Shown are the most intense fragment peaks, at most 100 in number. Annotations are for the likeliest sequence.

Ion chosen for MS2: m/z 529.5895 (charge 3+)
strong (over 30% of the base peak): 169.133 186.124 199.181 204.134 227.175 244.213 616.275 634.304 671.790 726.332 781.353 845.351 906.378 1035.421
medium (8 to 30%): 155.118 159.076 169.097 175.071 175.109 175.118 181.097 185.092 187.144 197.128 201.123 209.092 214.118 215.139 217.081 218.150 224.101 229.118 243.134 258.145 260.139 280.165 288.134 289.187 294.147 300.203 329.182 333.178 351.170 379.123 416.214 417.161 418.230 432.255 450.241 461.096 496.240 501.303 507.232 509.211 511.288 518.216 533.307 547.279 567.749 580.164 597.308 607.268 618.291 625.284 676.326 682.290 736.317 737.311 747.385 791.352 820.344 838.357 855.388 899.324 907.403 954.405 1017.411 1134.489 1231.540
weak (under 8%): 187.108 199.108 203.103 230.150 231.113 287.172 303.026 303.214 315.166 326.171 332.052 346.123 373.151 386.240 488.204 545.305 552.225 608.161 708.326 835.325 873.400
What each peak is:
  303.214 y2
  432.255 y3
  547.279 y4
  676.326 y5
  791.352 y6
  906.378 y7
  1035.421 y8
  518.216 y8^2
  1134.489 y9
  567.749 y9^2
  1231.540 y10
  616.275 y10^2
  227.175 b2
  1017.411 y8-H2O
  509.211 y8-H2O^2
  607.268 y10-H2O^2
  671.790 y11-H2O^2
  199.181 a2
  326.171 int EPV
ID: LLEPVEDDEDERK (99%)
Modifications: none | Chemical formula: C66H107N17O28 | Mass error: -0.3 ppm | Share of listed intensity explained: 28% | Backbone bonds with an ion: 10 of 12 | Source protein: Filopodin, putative (EHI_080740, C4M9P2) | Protein positions: 858-870 | Measured neutral mass: 1585.747 Da | Order taken from the database: R12-K13

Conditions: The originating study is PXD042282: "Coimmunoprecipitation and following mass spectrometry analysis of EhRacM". Sample species: Entamoeba histolytica HM-1:IMSS. Cleavage enzyme: trypsin. Instrument | Orbitrap Fusion Lumos.